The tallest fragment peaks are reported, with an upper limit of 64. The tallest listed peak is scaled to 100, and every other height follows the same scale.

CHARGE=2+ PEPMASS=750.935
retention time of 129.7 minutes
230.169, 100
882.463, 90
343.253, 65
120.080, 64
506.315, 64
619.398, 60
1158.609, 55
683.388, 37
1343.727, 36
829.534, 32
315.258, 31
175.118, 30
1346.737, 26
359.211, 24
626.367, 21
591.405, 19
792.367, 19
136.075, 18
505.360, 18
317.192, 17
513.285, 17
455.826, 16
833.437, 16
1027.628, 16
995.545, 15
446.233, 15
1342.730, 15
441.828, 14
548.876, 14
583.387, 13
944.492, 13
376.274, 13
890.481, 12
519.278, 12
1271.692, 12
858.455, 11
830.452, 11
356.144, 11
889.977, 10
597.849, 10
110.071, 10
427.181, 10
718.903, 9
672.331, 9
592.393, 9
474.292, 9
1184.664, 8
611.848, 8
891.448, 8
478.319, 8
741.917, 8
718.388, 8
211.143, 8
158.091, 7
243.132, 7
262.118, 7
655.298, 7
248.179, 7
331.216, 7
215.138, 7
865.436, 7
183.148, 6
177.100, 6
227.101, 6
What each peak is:
imm Y 136.075
y1-NH3 158.091
y1 175.118
internal-IP-CO 183.148
internal-IP 211.143
internal-PE 227.101
intact tag 230.169
a1 315.258
y3 317.192
b1 343.253
internal-PEE 356.144
internal-PEEA 427.181
y4 446.233
a2 478.319
b2 506.315
a3 591.405
b3 619.398
y6-NH3 655.298
y6 672.331
b5 829.534
y8-NH3 865.436
y8 882.463
y9 995.545
y10 1158.609
b8 1184.664
Peptide: (+229.16)-IYIPLPEEAAR
Reliability: very strong, 99%
Mods: a TMT 6/10/11-plex tag on the N-terminus | Chemical formula: C67[13C]4H114N15[15N]O19 | Intensity explained: 55% | Backbone bonds with an ion: 7 of 10 | Protein: vesicle-fusing ATPase (A0ABI7WDE1) | Position in protein: 289-299

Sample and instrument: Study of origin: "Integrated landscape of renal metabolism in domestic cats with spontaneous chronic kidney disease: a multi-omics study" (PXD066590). The sample under study is from Felis catus. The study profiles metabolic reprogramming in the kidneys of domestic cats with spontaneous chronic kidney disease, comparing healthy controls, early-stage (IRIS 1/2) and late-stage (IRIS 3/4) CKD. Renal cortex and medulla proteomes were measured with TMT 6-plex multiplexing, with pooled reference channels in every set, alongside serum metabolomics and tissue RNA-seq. Experimental condition: material: kidney cortex. The peptides come from proteins digested with trypsin. Which instrument? Orbitrap Fusion Lumos.